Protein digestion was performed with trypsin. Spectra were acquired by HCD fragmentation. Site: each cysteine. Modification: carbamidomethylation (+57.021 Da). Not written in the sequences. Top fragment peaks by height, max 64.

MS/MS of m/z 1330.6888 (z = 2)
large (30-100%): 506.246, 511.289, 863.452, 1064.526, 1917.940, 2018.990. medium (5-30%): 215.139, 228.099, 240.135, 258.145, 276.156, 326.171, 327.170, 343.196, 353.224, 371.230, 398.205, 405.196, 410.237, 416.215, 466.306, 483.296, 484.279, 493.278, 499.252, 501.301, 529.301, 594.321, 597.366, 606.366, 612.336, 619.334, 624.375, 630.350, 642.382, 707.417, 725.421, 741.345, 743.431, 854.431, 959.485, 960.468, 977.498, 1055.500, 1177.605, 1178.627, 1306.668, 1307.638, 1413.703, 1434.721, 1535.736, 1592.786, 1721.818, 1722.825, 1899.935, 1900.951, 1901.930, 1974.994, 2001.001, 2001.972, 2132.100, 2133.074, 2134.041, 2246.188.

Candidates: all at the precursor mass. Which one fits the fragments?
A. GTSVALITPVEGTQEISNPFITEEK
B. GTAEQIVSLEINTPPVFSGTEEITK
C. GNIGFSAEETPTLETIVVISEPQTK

Choice A (GTSVALITPVEGTQEISNPFITEEK).

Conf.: secure, 99%
Ion assignments:
* 276.156 = y2
* 405.196 = y3
* 506.246 = y4
* 619.334 = y5
* 863.452 = y7
* 977.498 = y8
* 1064.526 = y9
* 1177.605 = y10
* 1306.668 = y11
* 1434.721 = y12
* 1535.736 = y13
* 1592.786 = y14
* 1721.818 = y15
* 1917.940 = y17
* 959.485 = y17++
* 2018.990 = y18
* 2132.100 = y19
* 416.215 = b5
* 529.301 = b6
* 642.382 = b7
* 743.431 = b8
* 258.145 = y2-H2O
* 960.468 = y8-NH3
* 1899.935 = y17-H2O
* 1900.951 = y17-NH3
* 2001.001 = y18-H2O
* 2001.972 = y18-NH3
* 228.099 = b3-H2O
* 327.170 = b4-H2O
* 398.205 = b5-H2O
* 511.289 = b6-H2O
* 624.375 = b7-H2O
* 725.421 = b8-H2O
* 501.301 = a6
* 215.139 = int(IT)
* 326.171 = int(PVE)
* 371.230 = int(SVAL)
* 1722.825 = y15 isotope